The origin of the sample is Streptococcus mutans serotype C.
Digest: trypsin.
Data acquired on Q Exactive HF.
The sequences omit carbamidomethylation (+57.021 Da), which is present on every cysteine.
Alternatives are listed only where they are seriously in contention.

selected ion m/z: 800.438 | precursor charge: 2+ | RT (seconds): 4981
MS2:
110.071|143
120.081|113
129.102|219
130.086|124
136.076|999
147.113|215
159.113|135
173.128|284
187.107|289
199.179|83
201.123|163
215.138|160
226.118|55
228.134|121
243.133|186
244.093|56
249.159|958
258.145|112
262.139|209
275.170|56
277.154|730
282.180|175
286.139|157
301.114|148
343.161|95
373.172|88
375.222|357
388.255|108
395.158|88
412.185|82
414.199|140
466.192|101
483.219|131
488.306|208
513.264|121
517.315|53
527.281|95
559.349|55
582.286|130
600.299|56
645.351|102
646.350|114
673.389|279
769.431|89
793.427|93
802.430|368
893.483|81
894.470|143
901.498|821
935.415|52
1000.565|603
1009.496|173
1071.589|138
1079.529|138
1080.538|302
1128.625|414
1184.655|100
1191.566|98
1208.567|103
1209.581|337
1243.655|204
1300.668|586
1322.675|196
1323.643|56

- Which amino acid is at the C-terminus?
  K, that is, lysine.

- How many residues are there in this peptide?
  The peptide has 16 residues.

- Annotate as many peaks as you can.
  {"y8": 901.498, "y9": 1000.565, "y13": 1300.668, "y11": 1128.625, "y7": 802.430, "y3": 375.222, "b2": 187.107, "internal-SI-CO": 173.128, "y6": 673.389, "y1-H2O": 129.102, "y1": 147.113, "y2": 262.139, "y4": 488.306, "y12": 1243.655, "b3-H2O": 282.180, "internal-SI": 201.123, "internal-IGD": 286.139, "internal-GDGA": 301.114, "internal-VENA": 414.199, "a2": 159.113, "b7-H2O": 582.286, "y1-NH3": 130.086, "internal-GAV": 228.134, "internal-SIG": 258.145, "internal-VEN": 343.161, "internal-SIGD": 373.172, "internal-EN": 244.093, "b7": 600.299, "y5": 559.349}

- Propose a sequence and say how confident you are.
  VSIGDGAVVENAILDK, fairly confident, 90%
Probably mixed in: YLIEADTFEQLQK (2+), giving y2 275.170, b2 277.154, y3 388.255, y5 645.351, y9 1079.529, b11 1323.643